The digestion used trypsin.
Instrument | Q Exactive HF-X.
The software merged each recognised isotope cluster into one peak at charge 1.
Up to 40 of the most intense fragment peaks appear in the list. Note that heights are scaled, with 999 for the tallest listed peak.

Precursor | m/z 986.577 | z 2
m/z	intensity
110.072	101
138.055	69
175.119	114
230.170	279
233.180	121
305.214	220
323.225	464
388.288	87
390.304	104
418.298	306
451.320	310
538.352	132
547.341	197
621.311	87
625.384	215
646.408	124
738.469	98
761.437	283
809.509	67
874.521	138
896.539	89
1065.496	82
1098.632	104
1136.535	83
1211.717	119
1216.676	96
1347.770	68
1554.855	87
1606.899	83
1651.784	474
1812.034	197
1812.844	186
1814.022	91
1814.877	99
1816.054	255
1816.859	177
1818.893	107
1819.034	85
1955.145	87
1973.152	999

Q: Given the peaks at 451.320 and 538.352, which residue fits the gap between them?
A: The gap is 87.032, which matches serine (S), residue mass 87.032.

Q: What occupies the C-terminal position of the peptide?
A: Lysine, written K.

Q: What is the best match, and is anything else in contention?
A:
* [TMTpro]-IEVDLTTSALSSK[TMTpro] (prob. 0.99)

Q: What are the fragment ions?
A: intact tag = 305.214, a1 = 390.304, b1 = 418.298, y1 = 451.320, y2 = 538.352, b2 = 547.341, y3 = 625.384, b3 = 646.408, y4 = 738.469, b4 = 761.437, y5 = 809.509, b5 = 874.521, y6 = 896.539, y8 = 1098.632, y9 = 1211.717, b9-H2O = 1216.676, b10 = 1347.770, y12 = 1554.855

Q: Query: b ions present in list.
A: b1, b2, b3, b4, b5 and b10.